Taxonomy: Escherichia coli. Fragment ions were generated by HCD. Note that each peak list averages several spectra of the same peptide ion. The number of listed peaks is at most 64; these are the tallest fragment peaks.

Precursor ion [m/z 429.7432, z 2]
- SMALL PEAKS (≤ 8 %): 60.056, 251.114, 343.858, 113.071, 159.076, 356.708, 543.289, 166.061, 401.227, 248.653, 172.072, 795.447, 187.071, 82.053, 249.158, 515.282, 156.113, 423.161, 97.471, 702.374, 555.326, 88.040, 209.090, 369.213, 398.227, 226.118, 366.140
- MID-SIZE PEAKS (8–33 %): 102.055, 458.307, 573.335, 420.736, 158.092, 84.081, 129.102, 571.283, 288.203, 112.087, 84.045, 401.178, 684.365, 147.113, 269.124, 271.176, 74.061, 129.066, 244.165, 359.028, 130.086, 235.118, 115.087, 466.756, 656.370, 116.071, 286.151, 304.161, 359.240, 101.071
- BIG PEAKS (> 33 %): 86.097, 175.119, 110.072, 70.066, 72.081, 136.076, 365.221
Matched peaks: immonium V at 72.081 | immonium E-H2O at 84.045 | immonium L/I at 86.097 | immonium D at 88.040 | a1 at 102.055 | immonium R-NH3 at 112.087 | y1-NH3 at 158.092 | y1 at 175.119 | b2-NH3 at 269.124 | y2-NH3 at 271.176 | b2 at 286.151 | y2 at 288.203 | y6-NH3^2 at 356.708 | y3 at 359.240 | y6^2 at 365.221 | b3 at 401.178 | precursor-H2O^2 at 420.736 | y4 at 458.307 | a5 at 543.289 | y5-H2O at 555.326 | b5 at 571.283 | y5 at 573.335 | a6 at 656.370 | b6 at 684.365
Call: ERDVALR
Estimated confidence: low, 55%
Could also be: ERDGILR [low, 40%]